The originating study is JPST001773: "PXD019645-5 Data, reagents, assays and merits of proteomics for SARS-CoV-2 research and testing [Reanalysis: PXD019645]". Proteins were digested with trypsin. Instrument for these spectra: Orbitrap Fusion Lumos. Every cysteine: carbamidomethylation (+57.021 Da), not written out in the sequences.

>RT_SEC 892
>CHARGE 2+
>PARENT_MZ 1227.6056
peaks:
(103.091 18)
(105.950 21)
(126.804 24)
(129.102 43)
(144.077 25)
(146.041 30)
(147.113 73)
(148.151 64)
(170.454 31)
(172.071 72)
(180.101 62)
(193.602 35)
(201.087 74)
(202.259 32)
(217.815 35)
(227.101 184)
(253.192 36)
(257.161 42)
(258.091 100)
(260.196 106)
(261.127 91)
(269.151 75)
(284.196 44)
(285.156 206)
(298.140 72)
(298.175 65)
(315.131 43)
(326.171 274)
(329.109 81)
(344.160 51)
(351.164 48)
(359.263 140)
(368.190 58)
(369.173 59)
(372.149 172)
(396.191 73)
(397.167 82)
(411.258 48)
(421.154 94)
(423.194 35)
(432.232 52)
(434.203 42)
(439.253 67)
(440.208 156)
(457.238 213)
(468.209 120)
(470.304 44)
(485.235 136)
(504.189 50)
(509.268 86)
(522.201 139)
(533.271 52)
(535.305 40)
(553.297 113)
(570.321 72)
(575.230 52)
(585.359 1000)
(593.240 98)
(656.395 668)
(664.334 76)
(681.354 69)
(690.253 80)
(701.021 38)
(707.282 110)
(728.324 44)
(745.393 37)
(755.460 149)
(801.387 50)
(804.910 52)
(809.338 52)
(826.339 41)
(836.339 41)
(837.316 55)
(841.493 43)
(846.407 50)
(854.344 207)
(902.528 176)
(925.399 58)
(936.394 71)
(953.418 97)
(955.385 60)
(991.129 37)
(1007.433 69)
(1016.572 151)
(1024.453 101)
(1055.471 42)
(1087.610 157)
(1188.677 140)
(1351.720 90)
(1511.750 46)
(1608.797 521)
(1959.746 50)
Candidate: AENGLLM[Oxidation]TPCYTANFVAPEVLK 99%
PTMs: oxidation on M7
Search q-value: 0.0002
Neutral mass: 2453.197 Da
Peak labels: [(585.359, "y5"), (656.395, "y6"), (1608.797, "y14"), (326.171, "PEV internal"), (457.238, "a5"), (285.156, "NGL internal"), (227.101, "PE internal"), (902.528, "y8"), (372.149, "b4"), (1087.610, "y10"), (1016.572, "y9"), (755.460, "y7"), (359.263, "y3"), (522.201, "TPCY internal"), (485.235, "b5"), (468.209, "b5-NH3"), (707.282, "PCYTAN internal"), (260.196, "y2"), (258.091, "PC internal"), (593.240, "PCYTA internal"), (421.154, "PCY internal"), (261.127, "LM[Oxidation] internal"), (1351.720, "y12"), (201.087, "b2"), (147.113, "y1"), (298.140, "APE internal"), (172.071, "NG internal"), (681.354, "b7-CH4SO"), (439.253, "PEVL internal"), (804.910, "y14++"), (846.407, "b8"), (1511.750, "y13"), (728.324, "b7-NH3"), (284.196, "GLL internal"), (129.102, "y1-H2O"), (315.131, "b3"), (434.203, "TANF internal"), (144.077, "NG-CO internal")]